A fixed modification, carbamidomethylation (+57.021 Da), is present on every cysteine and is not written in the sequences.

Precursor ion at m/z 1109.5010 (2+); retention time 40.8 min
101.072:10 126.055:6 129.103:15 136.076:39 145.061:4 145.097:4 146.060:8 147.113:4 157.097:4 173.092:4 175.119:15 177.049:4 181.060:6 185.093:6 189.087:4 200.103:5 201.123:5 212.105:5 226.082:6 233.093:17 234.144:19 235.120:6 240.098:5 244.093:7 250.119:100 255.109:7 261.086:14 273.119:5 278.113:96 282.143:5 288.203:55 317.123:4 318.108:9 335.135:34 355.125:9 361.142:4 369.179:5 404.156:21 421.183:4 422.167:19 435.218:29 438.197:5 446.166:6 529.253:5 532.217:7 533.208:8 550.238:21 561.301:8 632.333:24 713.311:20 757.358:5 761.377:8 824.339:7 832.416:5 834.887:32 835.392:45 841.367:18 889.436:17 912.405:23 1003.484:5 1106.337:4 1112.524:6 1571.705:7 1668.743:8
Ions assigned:
immonium Q	101.072
y1-H2O	129.103
immonium Y	136.076
int. GS	145.061
y1	147.113
int. PS-CO	157.097
int. PS	185.093
int. ST	189.087
int. AQ	200.103
int. SL	201.123
y2	234.144
a2	250.119
int. GSQ-H2O	255.109
b2-NH3	261.086
int. GSQ	273.119
b2	278.113
int. PPS	282.143
b3-H2O	317.123
b3-NH3	318.108
b3	335.135
int. PPSS	369.179
b4-H2O	404.156
b4	422.167
y4	435.218
b5-H2O	532.217
y6	713.311
y7-NH3	824.339
y16²⁺	834.887
y16²⁺ 13C	835.392
y7	841.367
y8	912.405
y10	1112.524
y15	1571.705
b16	1668.743
Likeliest peptide: NYGSQPPSSSTSLAQYDSNSK
Probability: 99%
Error: +2.4 ppm | Explained intensity: 69% | Backbone bonds with an ion: 13 of 20 | From protein: Cytoplasmic tyrosine-protein kinase BMX (BMX, P51813) | Organism: Homo sapiens | Order not shown by the fragments: N1-Y2, P7-T11, S12-L13, S18-N19

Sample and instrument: The sample is from Homo sapiens. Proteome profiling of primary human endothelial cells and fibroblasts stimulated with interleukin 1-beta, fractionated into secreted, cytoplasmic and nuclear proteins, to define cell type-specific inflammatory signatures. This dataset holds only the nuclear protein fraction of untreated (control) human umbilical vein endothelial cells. The sample: strain: primary human umbilical vein endothelial cells (HUVEC); material: cells; extract: nuclear protein fraction; treatment: untreated control; method: Q Exactive, data-dependent label-free. The enzyme used for digestion was trypsin. Fragmentation was done with HCD.